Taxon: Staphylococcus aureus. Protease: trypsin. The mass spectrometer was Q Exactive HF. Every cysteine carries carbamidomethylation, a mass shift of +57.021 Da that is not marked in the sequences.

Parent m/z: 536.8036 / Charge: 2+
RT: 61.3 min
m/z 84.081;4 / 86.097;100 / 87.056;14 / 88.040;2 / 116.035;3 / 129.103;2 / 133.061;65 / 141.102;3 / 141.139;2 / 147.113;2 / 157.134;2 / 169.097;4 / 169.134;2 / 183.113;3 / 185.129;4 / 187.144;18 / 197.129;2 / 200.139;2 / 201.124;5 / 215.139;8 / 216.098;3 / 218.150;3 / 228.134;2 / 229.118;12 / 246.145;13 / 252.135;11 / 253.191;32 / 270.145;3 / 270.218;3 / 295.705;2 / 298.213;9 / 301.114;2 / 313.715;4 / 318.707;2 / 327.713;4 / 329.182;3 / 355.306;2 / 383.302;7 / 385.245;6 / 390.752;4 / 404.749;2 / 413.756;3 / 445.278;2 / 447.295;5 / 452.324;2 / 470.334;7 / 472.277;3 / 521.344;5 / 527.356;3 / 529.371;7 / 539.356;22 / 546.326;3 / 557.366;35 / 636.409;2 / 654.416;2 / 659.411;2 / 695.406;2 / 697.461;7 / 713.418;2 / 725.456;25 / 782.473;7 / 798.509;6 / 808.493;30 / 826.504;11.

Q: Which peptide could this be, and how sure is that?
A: IDNALTNIAK
Confidence: 0.99
Alternatives: n/a

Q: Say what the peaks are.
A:
mz,ion
86.097,imm. L/I
87.056,imm. N
229.118,b2
201.124,a2
84.081,imm. K-NH3
546.326,y5
218.150,y2
329.182,int(LTN)
301.114,int(DNA)
88.040,imm. D
129.103,y1-H2O
147.113,y1
445.278,y4
659.411,y6
200.139,y2-H2O
713.418,y7-NH3